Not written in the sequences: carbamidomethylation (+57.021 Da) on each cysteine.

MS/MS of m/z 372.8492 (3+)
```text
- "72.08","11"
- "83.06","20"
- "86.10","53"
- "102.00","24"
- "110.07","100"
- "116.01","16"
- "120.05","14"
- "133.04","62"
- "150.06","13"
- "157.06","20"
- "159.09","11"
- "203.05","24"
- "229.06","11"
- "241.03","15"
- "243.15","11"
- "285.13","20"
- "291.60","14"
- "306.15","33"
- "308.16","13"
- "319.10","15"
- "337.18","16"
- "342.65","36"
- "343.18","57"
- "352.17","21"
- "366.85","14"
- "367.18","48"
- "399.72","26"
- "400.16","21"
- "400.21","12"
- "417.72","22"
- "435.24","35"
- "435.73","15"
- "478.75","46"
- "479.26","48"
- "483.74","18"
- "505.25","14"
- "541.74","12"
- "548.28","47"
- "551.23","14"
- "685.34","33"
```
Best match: CSALHLEMR
Confidence: 98%
Formula: C45H77N15O14S2
Calculated mass: 1115.5216 Da
Intensity explained: 62%
Cleavages seen: 6 of 8
Protein match: Nitrous-oxide reductase (nosZ, I3R9L6)
Location: 653-661
Species: Haloferax mediterranei
Measured neutral mass: 1115.526 Da
Annotation: 86.10: Imm-L/I, 110.07: Imm-H, 133.04: a(1), 285.13: b(5)++, 306.15: y(2), 319.10: b(3), 343.18: y(5)++, 366.85: precursor-H2O+++, 367.18: precursor-NH3+++, 399.72: y(6)++, 435.24: y(7)++, 478.75: y(8)++, 479.26: y(8)++ iso1, 548.28: y(4), 551.23: b(5)-H2O, 685.34: y(5)

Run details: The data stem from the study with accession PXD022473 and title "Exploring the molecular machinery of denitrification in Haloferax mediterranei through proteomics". The sample was taken from Haloferax mediterranei ATCC 33500. Sample conditions: strain: R-4 (ATCC 33500); material: membrane fraction (detergent micelles); genotype: wild type; treatment: anaerobic with 50 mM nitrate (denitrifying); time: 6 days anaerobic incubation; medium: 20% salt water with 0.5% yeast extract; extract: Triton X-100 solubilised membrane proteins; method: reversed-phase peptide LC, positive ESI QTOF, Auto MS/MS. The protein sample was treated with trypsin for digestion. Fragmentation technique: CID.